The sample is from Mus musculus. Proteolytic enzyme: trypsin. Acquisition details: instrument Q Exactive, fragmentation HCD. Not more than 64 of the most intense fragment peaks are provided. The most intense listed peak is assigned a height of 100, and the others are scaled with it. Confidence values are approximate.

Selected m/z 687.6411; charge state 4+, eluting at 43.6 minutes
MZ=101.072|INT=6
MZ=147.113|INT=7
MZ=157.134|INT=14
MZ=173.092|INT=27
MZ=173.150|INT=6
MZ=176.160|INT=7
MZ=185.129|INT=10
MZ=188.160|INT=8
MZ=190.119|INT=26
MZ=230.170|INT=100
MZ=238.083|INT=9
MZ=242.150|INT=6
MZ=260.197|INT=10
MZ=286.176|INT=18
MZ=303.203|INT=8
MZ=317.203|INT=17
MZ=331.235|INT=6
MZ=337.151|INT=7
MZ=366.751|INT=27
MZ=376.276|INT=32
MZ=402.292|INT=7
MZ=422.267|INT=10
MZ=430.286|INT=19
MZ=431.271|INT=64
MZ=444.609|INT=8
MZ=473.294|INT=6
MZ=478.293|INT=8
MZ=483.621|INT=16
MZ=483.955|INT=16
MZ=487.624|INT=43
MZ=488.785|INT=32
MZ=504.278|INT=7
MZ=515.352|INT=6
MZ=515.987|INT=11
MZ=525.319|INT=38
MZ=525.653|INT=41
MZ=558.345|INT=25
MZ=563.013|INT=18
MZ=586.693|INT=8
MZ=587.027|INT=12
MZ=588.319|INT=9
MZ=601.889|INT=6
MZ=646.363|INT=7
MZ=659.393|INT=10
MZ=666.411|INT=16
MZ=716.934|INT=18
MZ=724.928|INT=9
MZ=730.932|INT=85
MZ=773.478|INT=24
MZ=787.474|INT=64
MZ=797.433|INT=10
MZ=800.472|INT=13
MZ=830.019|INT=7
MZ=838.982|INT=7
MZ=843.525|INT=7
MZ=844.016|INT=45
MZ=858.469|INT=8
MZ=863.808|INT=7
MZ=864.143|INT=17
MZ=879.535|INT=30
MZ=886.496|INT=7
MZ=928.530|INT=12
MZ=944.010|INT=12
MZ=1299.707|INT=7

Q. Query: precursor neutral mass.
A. Take the m/z, subtract 1.00728, multiply what remains by 4, and you get 2746.535 Da.

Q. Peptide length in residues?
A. 17 amino acid residues.

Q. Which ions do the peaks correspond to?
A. 101.072 (imm(Q)); 230.170 (intact tag); 317.203 (b1); 366.751 (y4++); 376.276 (y1); 402.292 (a2); 422.267 (y5-H2O++); 430.286 (b2); 431.271 (y5++); 483.621 (y8+++); 483.955 (y8+++ isotope); 488.785 (y6++); 515.352 (y2-NH3); 558.345 (b3); 588.319 (internal DK(+229.16)D); 724.928 (y8++); 800.472 (b5); 838.982 (y10++); 843.525 (y5-H2O); 886.496 (b11++); 928.530 (b6); 944.010 (b12++); 1299.707 (b9)

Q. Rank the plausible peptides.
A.
1. (+229.16)-SIQEIQE(+14.02)LDK(+229.16)DDESLRK(+229.16) | good, 90%

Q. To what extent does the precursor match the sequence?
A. With a calculated m/z of 687.6403, the error comes to +1.2 ppm.

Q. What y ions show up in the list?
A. y1, y4, y5, y6, y8 and y10.